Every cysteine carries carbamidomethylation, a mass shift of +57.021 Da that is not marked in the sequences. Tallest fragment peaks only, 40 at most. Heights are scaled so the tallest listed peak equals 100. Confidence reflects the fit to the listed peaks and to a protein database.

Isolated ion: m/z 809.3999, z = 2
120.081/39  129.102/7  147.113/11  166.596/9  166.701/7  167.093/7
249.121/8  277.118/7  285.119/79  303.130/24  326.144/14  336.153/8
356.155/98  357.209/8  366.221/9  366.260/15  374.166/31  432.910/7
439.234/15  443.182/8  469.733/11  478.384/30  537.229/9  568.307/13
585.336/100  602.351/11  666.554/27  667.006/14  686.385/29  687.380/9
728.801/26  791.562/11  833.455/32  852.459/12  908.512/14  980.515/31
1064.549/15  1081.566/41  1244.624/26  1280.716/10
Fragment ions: {"y1+ +K": 147.11, "y5+": 585.34, "y6+ +T": 686.39, "y7+ +F": 833.46, "y8+ +F": 980.52, "y9+ +T": 1081.57, "y10+ +Y": 1244.62, "b3+ +[Carbamyl]-TGT": 303.13, "b4+ +A": 374.17, "b5+ +Y": 537.23, "y1-H2O+": 129.10, "y3-NH3+": 357.21, "y5-NH3+": 568.31, "y9-NH3+": 1064.55, "b3-H2O+": 285.12, "b4-H2O+": 356.16, "int TF": 249.12, "int PNN": 326.14, "int TAY": 336.15, "imm F": 120.08}
Sequences that fit: {"[Carbamyl]-TGTAYTFFTPNNIK": "secure"}
Mods: carbamylation on the N-terminus
Formula: C74H108N18O23
Calculated mass: 1616.7835 Da
Intensity explained: 71%
Backbone bonds with an ion: 8 of 13
Protein: Probable ATP-dependent RNA helicase DDX5 (DDX5, P17844)
Precursor neutral mass: 1616.785 Da

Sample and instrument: The sample was taken from Homo sapiens. Sample conditions: run type: fraction series; strain: HEK293; material: cells; dose: 25 µg peptide; fraction: 04. The peptides come from proteins digested with trypsin. Ions fragmented via HCD.